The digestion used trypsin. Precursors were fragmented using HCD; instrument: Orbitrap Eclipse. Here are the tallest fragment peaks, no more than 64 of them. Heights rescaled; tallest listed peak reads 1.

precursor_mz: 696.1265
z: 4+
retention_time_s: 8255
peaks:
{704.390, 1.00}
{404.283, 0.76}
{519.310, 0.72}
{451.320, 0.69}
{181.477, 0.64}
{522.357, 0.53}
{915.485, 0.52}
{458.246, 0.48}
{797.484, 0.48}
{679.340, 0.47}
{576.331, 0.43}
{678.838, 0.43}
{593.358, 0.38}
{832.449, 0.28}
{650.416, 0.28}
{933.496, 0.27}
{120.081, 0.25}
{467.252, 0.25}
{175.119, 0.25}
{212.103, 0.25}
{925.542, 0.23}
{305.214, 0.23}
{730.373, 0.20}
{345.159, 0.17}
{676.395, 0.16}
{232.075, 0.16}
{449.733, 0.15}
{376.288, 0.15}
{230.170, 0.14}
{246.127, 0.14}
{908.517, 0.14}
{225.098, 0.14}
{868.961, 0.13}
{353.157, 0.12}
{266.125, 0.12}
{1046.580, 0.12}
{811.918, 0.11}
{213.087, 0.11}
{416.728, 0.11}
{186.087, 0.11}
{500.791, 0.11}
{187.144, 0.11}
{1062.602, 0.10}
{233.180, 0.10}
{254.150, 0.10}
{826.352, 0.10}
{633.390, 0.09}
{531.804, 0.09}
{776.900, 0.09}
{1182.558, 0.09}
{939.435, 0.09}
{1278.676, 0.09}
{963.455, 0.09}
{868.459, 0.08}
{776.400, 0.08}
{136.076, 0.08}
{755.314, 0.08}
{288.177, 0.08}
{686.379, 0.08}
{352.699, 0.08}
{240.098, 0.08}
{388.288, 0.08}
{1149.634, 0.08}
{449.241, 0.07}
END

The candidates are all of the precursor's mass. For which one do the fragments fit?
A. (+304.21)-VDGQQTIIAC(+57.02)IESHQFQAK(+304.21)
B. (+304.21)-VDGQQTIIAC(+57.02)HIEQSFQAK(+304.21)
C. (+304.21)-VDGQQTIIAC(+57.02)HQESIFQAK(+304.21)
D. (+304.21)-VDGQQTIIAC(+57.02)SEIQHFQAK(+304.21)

Option A: (+304.21)-VDGQQTIIAC(+57.02)IESHQFQAK(+304.21). Matched b and y fragment ions: 19 for A, 14 for B, 14 for C and 16 for D.

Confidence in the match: 0.99
Peak annotations: {"Imm-F": 120.081, "internal-GQ": 186.087, "internal-SH": 225.098, "internal-AC(+57.02)": 232.075, "internal-HQ": 266.125, "tag ion": 305.214, "internal-IAC(+57.02)": 345.159, "internal-SHQ": 353.157, "a1": 376.288, "b1": 404.283, "y1": 451.320, "internal-IIAC(+57.02)": 458.246, "b2": 519.310, "y2": 522.357, "y6(2+)": 531.804, "b3": 576.331, "y3-17": 633.390, "y3": 650.416, "a4": 676.395, "b4-18": 686.379, "b4": 704.390, "y10(2+)": 776.400, "y10(2+)+i": 776.900, "y4": 797.484, "y11(2+)": 811.918, "b5": 832.449, "y12(2+)": 868.459, "y12(2+)+i": 868.961, "y5-17": 908.517, "b6-18": 915.485, "y5": 925.542, "b6": 933.496, "b7": 1046.580, "y6": 1062.602, "y7": 1149.634, "y8": 1278.676}